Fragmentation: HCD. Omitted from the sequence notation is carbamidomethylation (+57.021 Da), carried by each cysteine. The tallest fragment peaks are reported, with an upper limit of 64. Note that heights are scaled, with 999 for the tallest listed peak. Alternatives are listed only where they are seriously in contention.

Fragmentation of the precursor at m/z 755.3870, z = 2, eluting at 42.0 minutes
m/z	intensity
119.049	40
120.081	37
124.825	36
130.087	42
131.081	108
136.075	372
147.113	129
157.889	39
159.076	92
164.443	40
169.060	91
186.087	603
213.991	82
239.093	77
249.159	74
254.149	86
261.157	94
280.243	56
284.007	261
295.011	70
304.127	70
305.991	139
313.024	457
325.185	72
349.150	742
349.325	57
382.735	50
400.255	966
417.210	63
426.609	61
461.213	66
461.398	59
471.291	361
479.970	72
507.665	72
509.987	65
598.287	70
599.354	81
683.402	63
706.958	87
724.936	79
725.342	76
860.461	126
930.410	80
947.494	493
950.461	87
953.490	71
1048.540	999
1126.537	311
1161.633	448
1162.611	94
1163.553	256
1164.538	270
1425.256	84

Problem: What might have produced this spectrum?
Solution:
#1 ANYLTSNFQAPGVK: secure

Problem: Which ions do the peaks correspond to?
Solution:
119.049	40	n/a
120.081	37	F immonium
124.825	36	n/a
130.087	42	y1-NH3+
131.081	108	n/a
136.075	372	Y immonium
147.113	129	y1+
157.889	39	n/a
159.076	92	n/a
164.443	40	n/a
169.060	91	b2-NH3+
186.087	603	b2+
213.991	82	n/a
239.093	77	n/a
249.159	74	n/a
254.149	86	int. PGV
261.157	94	n/a
280.243	56	n/a
284.007	261	n/a
295.011	70	n/a
304.127	70	n/a
305.991	139	n/a
313.024	457	n/a
325.185	72	int. APGV
349.150	742	b3+
349.325	57	n/a
382.735	50	n/a
400.255	966	y4+
417.210	63	n/a
426.609	61	n/a
461.213	66	int. NFQA
461.398	59	n/a
471.291	361	y5+
479.970	72	n/a
507.665	72	n/a
509.987	65	n/a
598.287	70	n/a
599.354	81	y6+
683.402	63	n/a
706.958	87	n/a
724.936	79	n/a
725.342	76	n/a
860.461	126	y8+
930.410	80	n/a
947.494	493	y9+
950.461	87	n/a
953.490	71	n/a
1048.540	999	y10+
1126.537	311	n/a
1161.633	448	y11+
1162.611	94	n/a
1163.553	256	n/a
1164.538	270	n/a
1425.256	84	n/a